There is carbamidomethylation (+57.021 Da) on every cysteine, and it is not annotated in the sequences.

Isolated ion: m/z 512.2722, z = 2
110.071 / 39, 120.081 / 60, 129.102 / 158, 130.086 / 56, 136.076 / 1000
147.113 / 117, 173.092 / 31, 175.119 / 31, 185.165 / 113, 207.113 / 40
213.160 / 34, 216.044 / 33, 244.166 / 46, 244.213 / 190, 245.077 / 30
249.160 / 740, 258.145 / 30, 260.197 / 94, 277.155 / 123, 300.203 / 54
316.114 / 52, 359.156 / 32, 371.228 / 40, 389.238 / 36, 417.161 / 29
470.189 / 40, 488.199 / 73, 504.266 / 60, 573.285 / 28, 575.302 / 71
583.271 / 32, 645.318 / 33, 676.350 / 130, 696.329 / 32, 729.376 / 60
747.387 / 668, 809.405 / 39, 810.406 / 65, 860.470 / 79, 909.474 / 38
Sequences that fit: {"YIATADELK": "99%"}
Modifications: none
Molecular formula: C46H74N10O16
Theoretical neutral mass: 1022.5284 Da
Bond coverage: 8 of 8
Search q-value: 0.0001
From protein: Thioredoxin (EHI_017000, C4MAK2)
Protein positions: 167-175
Species: Entamoeba histolytica
Order taken from the database: none
What each peak is: Y immonium (136.076), a2 (249.160), y7 (747.387), y1-18 (129.102), y6 (676.350), b2 (277.155), y1 (147.113), y2 (260.197), y8 (860.470), y5 (575.302), y4 (504.266), y7-18 (729.376), y1-17 (130.086), internal-ADE (316.114), y3-18 (371.228), y3 (389.238), internal-ATAD (359.156), internal-AT (173.092), internal-DE (245.077), internal-TADE (417.161)

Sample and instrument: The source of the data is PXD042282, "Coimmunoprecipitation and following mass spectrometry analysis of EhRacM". Organism of origin: Entamoeba histolytica HM-1:IMSS. Sample conditions: strain: HM-1:IMSS; material: trophozoites; genotype: empty vector (pEhEx-HA mock); treatment: DSP crosslinking; medium: BIS medium; extract: anti-HA co-immunoprecipitation eluate. Digestion protease: trypsin. Spectra from Orbitrap Fusion Lumos.